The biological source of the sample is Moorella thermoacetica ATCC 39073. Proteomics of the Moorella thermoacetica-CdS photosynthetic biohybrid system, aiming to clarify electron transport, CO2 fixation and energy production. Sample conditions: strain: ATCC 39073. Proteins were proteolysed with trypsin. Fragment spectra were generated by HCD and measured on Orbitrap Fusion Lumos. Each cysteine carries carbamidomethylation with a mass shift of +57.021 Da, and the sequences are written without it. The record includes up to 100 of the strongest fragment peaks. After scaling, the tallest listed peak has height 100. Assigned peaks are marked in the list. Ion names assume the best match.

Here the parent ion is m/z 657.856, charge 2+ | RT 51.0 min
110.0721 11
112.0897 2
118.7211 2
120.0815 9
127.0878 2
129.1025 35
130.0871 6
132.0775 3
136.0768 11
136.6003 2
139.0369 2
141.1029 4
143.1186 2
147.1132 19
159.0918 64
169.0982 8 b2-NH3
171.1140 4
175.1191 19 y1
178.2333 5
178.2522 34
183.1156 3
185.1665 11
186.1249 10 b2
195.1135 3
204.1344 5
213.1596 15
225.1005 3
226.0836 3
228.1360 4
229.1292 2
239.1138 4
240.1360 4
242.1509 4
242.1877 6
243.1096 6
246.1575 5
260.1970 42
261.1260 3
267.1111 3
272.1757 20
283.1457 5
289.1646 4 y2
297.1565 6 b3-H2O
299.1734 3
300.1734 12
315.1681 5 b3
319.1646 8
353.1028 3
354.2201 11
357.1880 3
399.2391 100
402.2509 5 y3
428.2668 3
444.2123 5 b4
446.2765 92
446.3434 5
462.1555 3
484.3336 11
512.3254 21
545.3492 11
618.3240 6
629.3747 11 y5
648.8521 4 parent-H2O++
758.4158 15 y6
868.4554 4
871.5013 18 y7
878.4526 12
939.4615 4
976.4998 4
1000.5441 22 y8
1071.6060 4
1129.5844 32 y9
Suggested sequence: GKEELENLLNR [almost certain]
Modified residues: none; Calculated monoisotopic mass: 1313.6939 Da; Matched intensity: 19%; Cleavages seen: 8 of 10; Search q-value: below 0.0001